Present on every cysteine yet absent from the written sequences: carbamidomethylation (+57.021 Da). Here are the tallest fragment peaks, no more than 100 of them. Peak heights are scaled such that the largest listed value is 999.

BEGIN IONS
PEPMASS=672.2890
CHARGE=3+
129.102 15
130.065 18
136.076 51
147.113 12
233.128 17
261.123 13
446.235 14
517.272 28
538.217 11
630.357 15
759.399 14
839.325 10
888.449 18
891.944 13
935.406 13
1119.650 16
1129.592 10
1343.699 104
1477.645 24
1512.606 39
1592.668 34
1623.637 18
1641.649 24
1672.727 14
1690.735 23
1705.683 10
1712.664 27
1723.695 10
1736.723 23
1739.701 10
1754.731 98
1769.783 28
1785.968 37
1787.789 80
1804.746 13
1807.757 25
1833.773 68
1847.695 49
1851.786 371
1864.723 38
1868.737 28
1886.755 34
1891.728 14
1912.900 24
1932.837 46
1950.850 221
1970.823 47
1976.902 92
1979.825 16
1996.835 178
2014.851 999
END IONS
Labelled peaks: 129.10: y1-H2O | 136.08: Imm-Y | 147.11: y1 | 233.13: a2 | 261.12: b2 | 538.22: y4 | 839.33: y6 | 1477.65: b12 | 1592.67: b13 | 1623.64: y13-H2O | 1641.65: y13 | 1690.74: y14-CH4SO | 1736.72: y14-H2O | 1739.70: b14 | 1754.73: y14 | 1787.79: y15-CH4SO | 1804.75: b15-CH4SO | 1833.77: y15-H2O | 1851.79: y15 | 1868.74: b15 | 2014.85: precursor
Proposed sequence: YPIEHGIITNWDDM(ox)EK and a calcium ion in place of two protons (+37.947 Da), position not fixed by the fragments (strong, 90%)
Observed mass: 2013.845 Da

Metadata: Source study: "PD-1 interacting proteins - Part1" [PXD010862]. The sample under study is from Mus musculus. Recorded for this sample: material: CD4+ effector T cells; extract: Strep-Tactin affinity purification of PD-1 complexes. Protein digestion was performed with trypsin. Instrument: Orbitrap Fusion Lumos. Processing: isotope clusters collapsed and converted to charge 1; other peaks left as measured.